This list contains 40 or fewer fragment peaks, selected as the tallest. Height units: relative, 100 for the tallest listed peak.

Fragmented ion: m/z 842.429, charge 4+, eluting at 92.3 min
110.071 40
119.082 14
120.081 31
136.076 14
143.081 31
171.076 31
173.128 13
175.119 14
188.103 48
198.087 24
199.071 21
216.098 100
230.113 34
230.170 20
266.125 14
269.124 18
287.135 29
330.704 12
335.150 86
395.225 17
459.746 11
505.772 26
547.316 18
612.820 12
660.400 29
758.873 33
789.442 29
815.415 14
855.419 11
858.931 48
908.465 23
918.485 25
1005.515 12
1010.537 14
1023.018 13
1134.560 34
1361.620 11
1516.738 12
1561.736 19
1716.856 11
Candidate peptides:
1. NTALETLHQNSITQVSIYEVDK(tmtpro)QDC(cam)R [0.90]
Matched intensity: 64%
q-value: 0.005
Precursor neutral mass: 3365.687 Da
Order not fixed by the main ion series: N1-T2, L4-I12, T13-Q14, Y18-E19, V20-D21, K22-D24
What each peak is: 110.071 = imm(H), 136.076 = imm(Y), 175.119 = y1, 188.103 = a2, 198.087 = b2-H2O, 199.071 = b2-NH3, 216.098 = b2, 230.113 = int. TQ, 266.125 = int. HQ, 269.124 = b3-H2O, 287.135 = b3, 335.150 = y2, 505.772 = y5²⁺, 612.820 = y7²⁺, 758.873 = y9²⁺, 815.415 = y10²⁺, 858.931 = y11²⁺, 908.465 = y12²⁺, 1010.537 = y5, 1023.018 = y14²⁺, 1516.738 = y9, 1716.856 = y11

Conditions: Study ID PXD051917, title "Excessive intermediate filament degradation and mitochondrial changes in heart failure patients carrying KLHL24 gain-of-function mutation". The biological material was derived from Homo sapiens. Protein digestion was performed with trypsin. Acquisition details: instrument Orbitrap Exploris 480, fragmentation HCD.